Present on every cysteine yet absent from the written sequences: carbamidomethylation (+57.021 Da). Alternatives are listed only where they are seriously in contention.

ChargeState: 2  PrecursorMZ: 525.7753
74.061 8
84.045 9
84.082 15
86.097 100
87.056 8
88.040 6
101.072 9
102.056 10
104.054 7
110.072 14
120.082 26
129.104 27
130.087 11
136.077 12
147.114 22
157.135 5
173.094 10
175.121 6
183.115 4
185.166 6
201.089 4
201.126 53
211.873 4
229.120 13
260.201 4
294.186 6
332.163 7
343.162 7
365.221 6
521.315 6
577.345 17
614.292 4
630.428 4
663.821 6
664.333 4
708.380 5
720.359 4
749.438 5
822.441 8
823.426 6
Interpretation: DLNMPAYVK
Probability correct: 98%
PTMs: none | Molecular formula: C47H75N11O14S | Mass error: +13.8 ppm | Bond coverage: 4 of 8 | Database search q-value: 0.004 | From protein: SH2/SH3 adapter protein NCK1 (NCK1, P16333) | Location: 106-114 | Observed mass: 1049.536 Da | Order taken from the database: D1-L2, P5-V8
Peak labels:
m/z 84.082: Imm-K-NH3
m/z 86.097: Imm-L/I
m/z 87.056: Imm-N
m/z 88.040: a1
m/z 104.054: Imm-M
m/z 129.104: y1-H2O
m/z 130.087: y1-NH3
m/z 136.077: Imm-Y
m/z 147.114: y1
m/z 201.126: a2
m/z 229.120: b2
m/z 332.163: int(PAY)
m/z 343.162: b3
m/z 577.345: y5
m/z 708.380: y6

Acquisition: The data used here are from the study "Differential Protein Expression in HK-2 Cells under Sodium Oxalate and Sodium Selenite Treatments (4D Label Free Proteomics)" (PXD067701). Species: Homo sapiens. Sample details: strain: HK-2; material: cells. Enzymatic digestion was performed using trypsin. The peptide ions were fragmented by HCD; the mass spectrometer was Q Exactive.